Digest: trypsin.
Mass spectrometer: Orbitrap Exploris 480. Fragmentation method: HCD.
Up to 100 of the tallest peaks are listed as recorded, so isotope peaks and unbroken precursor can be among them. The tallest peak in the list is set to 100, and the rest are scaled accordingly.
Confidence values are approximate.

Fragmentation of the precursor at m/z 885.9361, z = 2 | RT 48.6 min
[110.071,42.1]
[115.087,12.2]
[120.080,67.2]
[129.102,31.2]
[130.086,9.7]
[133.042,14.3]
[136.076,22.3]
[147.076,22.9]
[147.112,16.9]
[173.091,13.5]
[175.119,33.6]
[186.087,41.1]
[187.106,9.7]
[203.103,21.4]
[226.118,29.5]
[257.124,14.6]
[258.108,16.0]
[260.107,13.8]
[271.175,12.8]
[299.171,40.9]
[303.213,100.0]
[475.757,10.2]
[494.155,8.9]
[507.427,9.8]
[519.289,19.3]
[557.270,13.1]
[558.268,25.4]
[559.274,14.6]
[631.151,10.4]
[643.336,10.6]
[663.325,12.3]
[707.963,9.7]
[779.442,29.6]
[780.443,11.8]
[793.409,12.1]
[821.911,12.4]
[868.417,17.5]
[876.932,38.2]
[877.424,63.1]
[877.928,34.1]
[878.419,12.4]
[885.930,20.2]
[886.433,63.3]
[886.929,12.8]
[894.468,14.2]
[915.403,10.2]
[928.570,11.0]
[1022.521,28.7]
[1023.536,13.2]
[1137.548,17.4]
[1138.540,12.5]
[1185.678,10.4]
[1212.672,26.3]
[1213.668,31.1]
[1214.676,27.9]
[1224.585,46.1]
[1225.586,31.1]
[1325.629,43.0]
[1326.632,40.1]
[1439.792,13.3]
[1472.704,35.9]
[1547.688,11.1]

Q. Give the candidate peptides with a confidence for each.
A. QGLFTSDQDLFTDKR
Posterior probability: 0.99
Runners-up: none found

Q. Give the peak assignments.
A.
y1: 175.119
y2: 303.213
y4: 519.289
y6: 779.442
y7: 894.468
y8: 1022.521
y9: 1137.548
y10: 1224.585
y11: 1325.629
y11^2: 663.325
y12: 1472.704
y14^2: 821.911
b2: 186.087
b3: 299.171
a3: 271.175
prec-18^2: 876.932
prec-17^2: 877.424
imm F: 120.080
y6+i: 780.443
prec-17^2+i: 877.928
y10+i: 1225.586
y11+i: 1326.632

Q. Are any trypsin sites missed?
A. Cleavage was missed after K14, for a total of 1.